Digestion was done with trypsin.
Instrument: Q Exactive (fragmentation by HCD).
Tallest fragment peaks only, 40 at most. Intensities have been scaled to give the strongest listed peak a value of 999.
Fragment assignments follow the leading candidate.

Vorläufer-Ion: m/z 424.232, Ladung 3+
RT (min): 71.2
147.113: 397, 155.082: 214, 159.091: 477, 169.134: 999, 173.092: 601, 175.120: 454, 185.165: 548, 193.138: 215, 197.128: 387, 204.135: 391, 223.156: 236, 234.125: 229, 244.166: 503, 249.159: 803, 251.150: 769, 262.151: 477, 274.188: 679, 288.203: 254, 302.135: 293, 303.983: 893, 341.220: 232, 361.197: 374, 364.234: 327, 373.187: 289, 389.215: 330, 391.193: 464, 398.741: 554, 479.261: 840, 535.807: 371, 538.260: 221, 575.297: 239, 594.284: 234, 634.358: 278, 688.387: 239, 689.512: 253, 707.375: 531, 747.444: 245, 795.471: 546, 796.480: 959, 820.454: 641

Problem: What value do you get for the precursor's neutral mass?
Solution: From (m/z − 1.00728) × 3 we get 1269.674 Da.

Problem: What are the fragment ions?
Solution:
- 147.113: y1 +K
- 204.135: y2 +G
- 479.261: y4 +FQ
- 594.284: y5 +D
- 707.375: y6 +L
- 820.454: y7 +L
- 535.807: y9²⁺ +LH
- 173.092: a2
- 364.234: internal LHL

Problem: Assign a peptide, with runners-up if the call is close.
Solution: AELHLLDFQGK 99%

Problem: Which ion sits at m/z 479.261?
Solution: The ion observed at m/z 479.261 is y4. It represents the last 4 residues (FQGK), charge 1+.

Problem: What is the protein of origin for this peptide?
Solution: U3 small nucleolar RNA-associated protein 11 (UTP11L, A5D7A6), residues 121 to 131 (other genes whose proteins hold it: 1).

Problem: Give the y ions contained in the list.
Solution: y1, y2, y4, y5, y6, y7 and y9.